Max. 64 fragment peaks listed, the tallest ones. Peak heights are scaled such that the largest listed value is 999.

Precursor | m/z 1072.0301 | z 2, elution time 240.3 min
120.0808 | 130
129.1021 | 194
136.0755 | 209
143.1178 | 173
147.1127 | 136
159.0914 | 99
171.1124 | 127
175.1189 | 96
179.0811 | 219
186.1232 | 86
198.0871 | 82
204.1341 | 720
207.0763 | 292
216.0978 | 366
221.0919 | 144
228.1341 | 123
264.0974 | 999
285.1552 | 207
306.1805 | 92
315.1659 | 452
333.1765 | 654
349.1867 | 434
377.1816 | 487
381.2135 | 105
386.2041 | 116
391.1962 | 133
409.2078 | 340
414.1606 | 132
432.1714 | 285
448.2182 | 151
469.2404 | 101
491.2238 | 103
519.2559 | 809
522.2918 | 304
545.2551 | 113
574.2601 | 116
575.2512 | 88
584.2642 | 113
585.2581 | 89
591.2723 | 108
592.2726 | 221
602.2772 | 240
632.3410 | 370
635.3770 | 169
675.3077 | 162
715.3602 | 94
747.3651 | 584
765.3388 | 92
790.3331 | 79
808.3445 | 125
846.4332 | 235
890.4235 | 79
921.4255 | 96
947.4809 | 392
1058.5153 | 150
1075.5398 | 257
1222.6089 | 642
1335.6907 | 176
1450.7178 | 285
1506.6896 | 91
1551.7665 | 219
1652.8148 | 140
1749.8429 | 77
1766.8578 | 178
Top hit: (carb)-YGINTTDIFQTVDLWEGK
Confidence: 0.85
Next best: anything else (confidence 0.15)
Precursor error: +8.7 ppm; Cleavages seen: 17 of 17; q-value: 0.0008; Protein: Transgelin-2 (TAGLN2, P37802); Location: 103-120
Identified fragments: 120.0808 -> immonium F | 129.1021 -> y1-H2O | 136.0755 -> immonium Y | 143.1178 -> int GI-CO | 147.1127 -> y1 | 159.0914 -> immonium W | 171.1124 -> int GI | 179.0811 -> a1 | 186.1232 -> y2-H2O | 198.0871 -> int NT-H2O | 204.1341 -> y2 | 207.0763 -> b1 | 216.0978 -> int NT | 228.1341 -> int IN | 264.0974 -> b2 | 285.1552 -> int GIN | 315.1659 -> y3-H2O | 333.1765 -> y3 | 349.1867 -> a3 | 377.1816 -> b3 | 386.2041 -> int GINT | 432.1714 -> int NTTD | 491.2238 -> b4 | 519.2559 -> y4 | 574.2601 -> b5-H2O | 575.2512 -> b5-NH3 | 592.2726 -> b5 | 632.3410 -> y5 | 675.3077 -> b6-H2O | 747.3651 -> y6 | 790.3331 -> b7-H2O | 808.3445 -> b7 | 846.4332 -> y7 | 921.4255 -> b8 | 947.4809 -> y8 | 1058.5153 -> y9-NH3 | 1075.5398 -> y9 | 1222.6089 -> y10 | 1335.6907 -> y11 | 1450.7178 -> y12 | 1551.7665 -> y13 | 1652.8148 -> y14 | 1749.8429 -> y15-NH3 | 1766.8578 -> y15

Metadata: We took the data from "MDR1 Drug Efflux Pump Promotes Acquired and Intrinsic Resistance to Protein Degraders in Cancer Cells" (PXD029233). In terms of species, the sample is from Homo sapiens. Sample conditions: strain: SUM159; material: cancer cells; resistance: MZ1-resistant; extract: total proteome. The proteins were cleaved with trypsin. Method used for fragmentation: HCD.